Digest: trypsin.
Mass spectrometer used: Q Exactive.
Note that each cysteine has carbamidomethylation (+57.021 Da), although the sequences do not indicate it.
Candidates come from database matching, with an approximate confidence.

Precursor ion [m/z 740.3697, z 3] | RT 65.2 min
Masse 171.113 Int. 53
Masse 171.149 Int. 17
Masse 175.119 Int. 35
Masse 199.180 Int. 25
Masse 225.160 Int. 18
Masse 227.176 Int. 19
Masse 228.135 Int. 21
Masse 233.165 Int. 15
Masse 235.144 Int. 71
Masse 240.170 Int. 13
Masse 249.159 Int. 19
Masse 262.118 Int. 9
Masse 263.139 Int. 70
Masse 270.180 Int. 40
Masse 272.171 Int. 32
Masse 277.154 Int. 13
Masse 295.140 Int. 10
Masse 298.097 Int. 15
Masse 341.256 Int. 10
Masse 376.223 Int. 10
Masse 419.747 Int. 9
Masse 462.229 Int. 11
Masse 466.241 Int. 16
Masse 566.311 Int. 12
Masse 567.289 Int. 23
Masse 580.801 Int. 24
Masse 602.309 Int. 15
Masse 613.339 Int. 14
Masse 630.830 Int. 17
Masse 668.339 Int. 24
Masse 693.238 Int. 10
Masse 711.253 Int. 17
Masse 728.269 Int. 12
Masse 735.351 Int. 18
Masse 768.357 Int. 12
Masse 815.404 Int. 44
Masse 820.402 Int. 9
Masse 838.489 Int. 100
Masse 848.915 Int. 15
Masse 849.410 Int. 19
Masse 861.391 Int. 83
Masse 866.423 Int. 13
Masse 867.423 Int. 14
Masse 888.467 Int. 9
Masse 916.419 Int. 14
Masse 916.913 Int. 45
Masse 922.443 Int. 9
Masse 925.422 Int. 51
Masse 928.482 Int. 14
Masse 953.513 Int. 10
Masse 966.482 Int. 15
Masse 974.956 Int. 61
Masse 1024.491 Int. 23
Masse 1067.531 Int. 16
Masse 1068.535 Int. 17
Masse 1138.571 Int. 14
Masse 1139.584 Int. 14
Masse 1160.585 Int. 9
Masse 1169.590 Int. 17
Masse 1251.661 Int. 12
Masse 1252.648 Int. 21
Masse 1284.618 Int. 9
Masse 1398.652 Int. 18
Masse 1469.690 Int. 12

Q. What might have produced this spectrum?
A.
- VYLFGGLANDSEDPKNNIPR (90%)

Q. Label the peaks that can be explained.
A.
- 175.119: y1
- 228.135: internal GGL
- 235.144: a2
- 262.118: internal FGG
- 263.139: b2
- 272.171: y2
- 376.223: b3
- 419.747: y7 2+
- 613.339: y5
- 735.351: y13 2+
- 820.402: y15 2+
- 838.489: y7
- 848.915: y16 2+
- 849.410: y16 2+ 13C
- 922.443: y17 2+
- 953.513: y8
- 1169.590: y10
- 1284.618: y11
- 1398.652: y12
- 1469.690: y13